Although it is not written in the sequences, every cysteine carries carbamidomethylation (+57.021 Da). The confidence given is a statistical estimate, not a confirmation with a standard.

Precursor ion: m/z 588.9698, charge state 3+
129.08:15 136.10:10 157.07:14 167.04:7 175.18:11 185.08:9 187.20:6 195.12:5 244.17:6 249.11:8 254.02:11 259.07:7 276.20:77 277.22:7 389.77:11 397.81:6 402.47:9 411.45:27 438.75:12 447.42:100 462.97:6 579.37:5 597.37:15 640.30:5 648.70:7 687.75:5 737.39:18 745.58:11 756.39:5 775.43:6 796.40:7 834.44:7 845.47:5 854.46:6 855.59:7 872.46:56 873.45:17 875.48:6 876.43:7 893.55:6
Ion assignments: 175.18 y1+ +R; 276.20 y2+ +T; 775.43 y7+; 872.46 y8+ +P; 756.39 y14++; 389.77 b7++; 893.55 b8+ +D; 447.42 b8++; 745.58 b14++; 157.07 y1-H2O+; 259.07 y2-NH3+; 854.46 y8-H2O+; 875.48 b8-H2O+; 876.43 b8-NH3+; 129.08 a1+; 254.02 b2+ or b4++; 873.45 y8+ isotope
Candidate: RPPRPSSDPPSSLDTR, very likely, 90%
PTMs: none
Error: -2.2 ppm
Matched intensity: 65%
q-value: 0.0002
Precursor neutral mass: 1763.888 Da
Residues the ladder does not order: R1-P2, P3-S7, P10-D14

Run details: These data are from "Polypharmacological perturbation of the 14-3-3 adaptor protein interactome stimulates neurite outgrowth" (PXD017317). The sample is from Rattus norvegicus. Conditions of this sample: material: cortical neuron lysate; time: 7 days in vitro; extract: GST-14-3-3 epsilon pull-down. Digestion was done with trypsin. Spectra were acquired on Orbitrap Fusion. Fragments were measured at unit resolution, so match them within 0.5 m/z.